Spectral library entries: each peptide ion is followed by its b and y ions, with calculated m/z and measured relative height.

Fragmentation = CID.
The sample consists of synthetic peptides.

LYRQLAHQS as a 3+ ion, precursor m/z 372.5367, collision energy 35
106.050 [1] = y1
186.087 [1] = y3 2+
217.132 [4] = b3 2+
221.606 [1] = y4 2+
234.108 [5] = y2
277.155 [7] = b2
278.148 [2] = y5 2+
281.161 [7] = b4 2+
337.703 [20] = b5 2+
342.177 [1] = y6 2+
373.221 [1] = b6 2+
420.228 [44] = y7 2+
433.256 [3] = b3
441.751 [40] = b7 2+
442.204 [40] = y4
501.759 [100] = y8 2+
505.780 [6] = b8 2+
555.289 [4] = y5
561.314 [4] = b4
674.398 [1] = b5
683.347 [1] = y6
745.436 [1] = b6
882.494 [1] = b7

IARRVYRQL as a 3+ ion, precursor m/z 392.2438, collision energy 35
132.102 [4] = y1
171.118 [1] = b3 2+
185.128 [3] = b2
249.169 [33] = b4 2+
260.160 [2] = y2
290.166 [2] = y4 2+
298.703 [3] = b5 2+
339.700 [100] = y5 2+
341.230 [7] = b3
416.262 [5] = y3
417.751 [11] = y6 2+
458.285 [59] = b7 2+
495.801 [1] = y7 2+
497.331 [3] = b4
531.320 [43] = y8 2+
579.325 [49] = y4
596.399 [1] = b5
678.393 [13] = y5
915.564 [1] = b7

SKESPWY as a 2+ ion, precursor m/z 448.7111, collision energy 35
182.081 [53] = y1
216.134 [11] = b2
265.134 [1] = b5 2+
345.177 [7] = b3
358.174 [16] = b6 2+
368.160 [7] = y2
405.195 [4] = y6 2+
432.209 [49] = b4
465.213 [45] = y3
529.262 [5] = b5
552.245 [6] = y4
681.288 [14] = y5
715.341 [100] = b6
809.383 [1] = y6

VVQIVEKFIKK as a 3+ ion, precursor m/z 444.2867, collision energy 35
138.108 [1] = y2 2+
147.113 [7] = y1
199.144 [56] = b2
268.184 [2] = y4 2+
275.208 [2] = y2
327.203 [15] = b3
332.231 [8] = y5 2+
388.292 [9] = y3
396.753 [3] = y6 2+
398.750 [2] = b7 2+
446.287 [1] = y7 2+
472.284 [1] = b8 2+
502.829 [43] = y8 2+
528.826 [1] = b9 2+
535.360 [9] = y4
539.355 [3] = b5
592.874 [2] = b10 2+
616.392 [100] = y10 2+
663.455 [3] = y5
668.398 [3] = b6
792.498 [2] = y6
796.493 [2] = b7
891.566 [3] = y7
943.561 [1] = b8
1004.650 [1] = y8
1056.645 [3] = b9
1132.709 [1] = y9

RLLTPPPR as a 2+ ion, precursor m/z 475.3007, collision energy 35
175.119 [6] = y1
233.642 [1] = y4 2+
242.666 [1] = b4 2+
270.192 [1] = b2
272.172 [1] = y2
284.166 [1] = y5 2+
291.192 [3] = b5 2+
339.719 [2] = b6 2+
369.224 [2] = y3
383.277 [4] = b3
388.245 [1] = b7 2+
397.250 [1] = y7 2+
466.277 [100] = y4
484.324 [20] = b4
567.325 [6] = y5
581.377 [2] = b5
678.430 [2] = b6
680.409 [11] = y6
775.482 [8] = b7
793.493 [21] = y7

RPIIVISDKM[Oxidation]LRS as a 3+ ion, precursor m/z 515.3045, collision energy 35
184.126 [1] = b3 2+
188.121 [1] = y3 2+
254.161 [4] = b2
262.151 [9] = y2
290.202 [9] = b5 2+
325.686 [45] = y5 2+
367.245 [9] = b3
375.235 [14] = y3
383.200 [16] = y6 2+
390.261 [10] = b7 2+
426.716 [34] = y7 2+
447.774 [7] = b8 2+
480.329 [100] = b4
483.258 [29] = y8 2+
511.821 [1] = b9 2+
522.270 [20] = y4
579.398 [78] = b5
585.339 [12] = b10 2+
589.334 [5] = y10 2+
641.881 [6] = b11 2+
650.365 [30] = y5
692.482 [36] = b6
694.403 [30] = y12 2+
719.932 [22] = b12 2+
765.392 [18] = y6
779.514 [12] = b7
852.424 [30] = y7
894.541 [30] = b8
965.508 [5] = y8
1022.636 [3] = b9

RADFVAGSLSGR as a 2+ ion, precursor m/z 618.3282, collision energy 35
175.119 [2] = y1
228.146 [23] = b2
232.140 [1] = y2
288.659 [1] = y6 2+
319.172 [1] = y3
324.177 [1] = y7 2+
343.172 [62] = b3
359.188 [1] = b7 2+
432.257 [3] = y4
447.246 [1] = y9 2+
459.246 [1] = b9 2+
490.241 [8] = b4
502.762 [3] = b10 2+
504.759 [88] = y10 2+
519.289 [3] = y5
531.272 [1] = b11 2+
540.278 [3] = y11 2+
576.310 [10] = y6
589.309 [12] = b5
647.347 [9] = y7
660.346 [9] = b6
717.368 [4] = b7
746.416 [19] = y8
804.400 [8] = b8
893.484 [100] = y9
917.484 [7] = b9
1004.516 [7] = b10
1008.511 [66] = y10
1061.537 [9] = b11
1079.548 [18] = y11

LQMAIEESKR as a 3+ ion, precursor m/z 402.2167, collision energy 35
152.111 [1] = y2 2+
175.119 [4] = y1
195.627 [1] = y3 2+
242.150 [17] = b2
260.148 [1] = y4 2+
303.214 [1] = y2
324.669 [1] = y5 2+
373.190 [2] = b3
381.211 [6] = y6 2+
390.246 [4] = y3
416.730 [13] = y7 2+
444.228 [1] = b4
482.250 [100] = y8 2+
519.289 [1] = y4
546.279 [13] = y9 2+
557.312 [1] = b5
648.331 [2] = y5
686.354 [1] = b6
761.415 [1] = y6
815.397 [1] = b7
832.452 [1] = y7